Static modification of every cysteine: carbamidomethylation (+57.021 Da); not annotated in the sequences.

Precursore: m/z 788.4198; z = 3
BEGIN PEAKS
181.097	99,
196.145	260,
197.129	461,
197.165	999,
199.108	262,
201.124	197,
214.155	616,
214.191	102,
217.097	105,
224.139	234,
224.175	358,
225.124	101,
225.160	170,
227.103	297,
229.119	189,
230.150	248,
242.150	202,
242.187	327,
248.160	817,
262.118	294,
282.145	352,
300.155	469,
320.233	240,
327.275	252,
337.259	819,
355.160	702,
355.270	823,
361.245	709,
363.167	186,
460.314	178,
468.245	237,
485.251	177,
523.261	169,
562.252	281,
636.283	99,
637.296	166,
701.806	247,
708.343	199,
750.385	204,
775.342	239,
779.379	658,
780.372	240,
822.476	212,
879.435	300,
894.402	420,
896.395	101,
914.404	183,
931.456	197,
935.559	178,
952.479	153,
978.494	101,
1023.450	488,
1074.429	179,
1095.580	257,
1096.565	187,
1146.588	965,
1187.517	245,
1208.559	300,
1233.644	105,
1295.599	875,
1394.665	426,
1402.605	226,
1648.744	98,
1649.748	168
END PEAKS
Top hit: KLIPTTFDQSHCITNFVLTK
Certainty: 0.90
Mods: only the fixed ones; Share of listed intensity explained: 34%; Taxon: Leishmania mexicana; Stretches of unproven order: K1-L2, P4-H11, T14-F16, T19-K20
Fragment matches:
BEGIN PEAKS
181.097	99 (?),
196.145	260 (?),
197.129	461 (?),
197.165	999 (?),
199.108	262 (?),
201.124	197 (?),
214.155	616 (?),
214.191	102 (a2),
217.097	105 (?),
224.139	234 (?),
224.175	358 (b2-H2O),
225.124	101 (?),
225.160	170 (b2-NH3),
227.103	297 (?),
229.119	189 (?),
230.150	248 (y2-H2O),
242.150	202 (?),
242.187	327 (b2),
248.160	817 (y2),
262.118	294 (?),
282.145	352 (int PTT-H2O),
300.155	469 (int PTT),
320.233	240 (?),
327.275	252 (a3),
337.259	819 (b3-H2O),
355.160	702 (?),
355.270	823 (b3),
361.245	709 (y3),
363.167	186 (int TNF),
460.314	178 (y4),
468.245	237 (?),
485.251	177 (?),
523.261	169 (?),
562.252	281 (int PTTFD),
636.283	99 (?),
637.296	166 (?),
701.806	247 (?),
708.343	199 (?),
750.385	204 (?),
775.342	239 (?),
779.379	658 (?),
780.372	240 (?),
822.476	212 (y7),
879.435	300 (?),
894.402	420 (?),
896.395	101 (?),
914.404	183 (?),
931.456	197 (?),
935.559	178 (y8),
952.479	153 (b16++),
978.494	101 (?),
1023.450	488 (?),
1074.429	179 (?),
1095.580	257 (y9),
1096.565	187 (?),
1146.588	965 (?),
1187.517	245 (?),
1208.559	300 (?),
1233.644	105 (?),
1295.599	875 (?),
1394.665	426 (?),
1402.605	226 (?),
1648.744	98 (?),
1649.748	168 (?)
END PEAKS

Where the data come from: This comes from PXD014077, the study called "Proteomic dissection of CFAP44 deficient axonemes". The analysed material came from Leishmania mexicana MHOM/GT/2001/U1103. Promastigotes extracted with 1% octylglucoside, then 1M NaCl; flagellar skeletons purified by sucrose gradient centrifugation; FASP tryptic digestion; LC-MS/MS on Q Exactive; label-free quantitation (SINQ). Conditions of this sample: strain: MHOM/GT/2001/U1103 Cas9 T7; material: flagellar skeletons (axonemes) of promastigotes; genotype: parental (Cas9 T7); extract: detergent- and salt-insoluble flagellar skeleton fraction. Enzyme used for proteolysis: trypsin. Spectra were recorded on Q Exactive using HCD fragmentation.